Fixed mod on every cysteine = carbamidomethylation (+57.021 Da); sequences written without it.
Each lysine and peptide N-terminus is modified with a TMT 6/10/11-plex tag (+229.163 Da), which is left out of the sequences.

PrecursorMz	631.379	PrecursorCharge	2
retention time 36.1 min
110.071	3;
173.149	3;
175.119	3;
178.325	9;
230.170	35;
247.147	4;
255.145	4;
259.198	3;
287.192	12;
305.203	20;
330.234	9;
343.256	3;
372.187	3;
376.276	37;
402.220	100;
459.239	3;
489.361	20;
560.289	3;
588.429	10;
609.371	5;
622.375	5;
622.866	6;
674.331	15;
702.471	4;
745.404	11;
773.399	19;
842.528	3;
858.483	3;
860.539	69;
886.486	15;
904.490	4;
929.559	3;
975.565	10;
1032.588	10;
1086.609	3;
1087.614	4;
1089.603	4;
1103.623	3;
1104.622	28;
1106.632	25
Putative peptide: GN[Deamidated]GTNVIK
Est. probability: 0.99
Modifications: deamidation on N2; Chemical formula: C49[13C]8H98N12[15N]2O17; Explained intensity: 72%; Bonds covered: 7 of 7; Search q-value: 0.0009; Protein's organism: Homo sapiens; Stretches of unproven order: none
Interpreted peaks: y(1)+ (376.276), y(2)+ (489.361), y(3)+ (588.429), y(4)+ (702.471), y(6)+ (860.539), y(7)+ (975.565), b(1)+ (287.192), b(2)+ (402.220), b(3)+ (459.239), b(4)+ (560.289), b(5)+ (674.331), b(6)+ (773.399), b(7)+ (886.486), y(6)-H2O+ (842.528), a(1)+ (259.198), a(6)+ (745.404), precursor-H2O++ (622.375), precursor-NH3++ (622.866), internal GTNV (372.187), tag ion (230.170)

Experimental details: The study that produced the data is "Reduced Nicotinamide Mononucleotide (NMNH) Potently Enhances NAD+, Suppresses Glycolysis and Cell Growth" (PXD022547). Sample: Homo sapiens. Digestion protease: trypsin. MS/MS on Orbitrap Fusion Lumos, fragmentation by HCD.